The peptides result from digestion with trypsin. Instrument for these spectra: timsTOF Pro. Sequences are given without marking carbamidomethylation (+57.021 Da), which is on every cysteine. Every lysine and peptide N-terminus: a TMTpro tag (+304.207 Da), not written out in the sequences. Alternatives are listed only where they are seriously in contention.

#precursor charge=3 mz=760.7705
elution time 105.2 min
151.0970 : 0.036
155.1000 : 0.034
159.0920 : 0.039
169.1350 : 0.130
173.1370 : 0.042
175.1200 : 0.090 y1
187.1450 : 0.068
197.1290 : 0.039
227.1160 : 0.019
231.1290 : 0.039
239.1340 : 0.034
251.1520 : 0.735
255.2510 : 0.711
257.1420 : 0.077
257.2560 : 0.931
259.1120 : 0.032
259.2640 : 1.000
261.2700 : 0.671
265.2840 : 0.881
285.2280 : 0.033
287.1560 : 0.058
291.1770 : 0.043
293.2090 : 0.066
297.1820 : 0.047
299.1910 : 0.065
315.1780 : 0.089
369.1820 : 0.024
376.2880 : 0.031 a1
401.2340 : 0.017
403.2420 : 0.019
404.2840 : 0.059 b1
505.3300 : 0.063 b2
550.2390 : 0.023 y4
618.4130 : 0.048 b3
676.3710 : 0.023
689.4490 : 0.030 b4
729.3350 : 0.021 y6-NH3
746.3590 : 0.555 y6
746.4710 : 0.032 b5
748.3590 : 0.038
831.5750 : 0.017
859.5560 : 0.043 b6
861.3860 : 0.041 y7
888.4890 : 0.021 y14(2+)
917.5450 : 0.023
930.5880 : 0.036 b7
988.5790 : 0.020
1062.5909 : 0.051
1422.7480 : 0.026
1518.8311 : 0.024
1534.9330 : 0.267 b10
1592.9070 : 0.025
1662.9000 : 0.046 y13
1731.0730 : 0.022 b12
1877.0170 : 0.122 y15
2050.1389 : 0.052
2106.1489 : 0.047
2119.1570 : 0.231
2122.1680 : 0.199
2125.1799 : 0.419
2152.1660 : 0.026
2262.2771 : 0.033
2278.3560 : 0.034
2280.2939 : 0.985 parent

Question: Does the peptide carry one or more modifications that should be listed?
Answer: No, there is none to report.

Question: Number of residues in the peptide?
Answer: The peptide has 16 residues.

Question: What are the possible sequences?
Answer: VTIAGLAGKDPVQCSR, 99%

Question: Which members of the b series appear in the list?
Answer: b1, b2, b3, b4, b5, b6, b7, b10 and b12.

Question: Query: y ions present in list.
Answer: y1, y4, y6, y7, y13, y14 and y15.

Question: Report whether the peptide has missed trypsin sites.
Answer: 1 missed: after K9.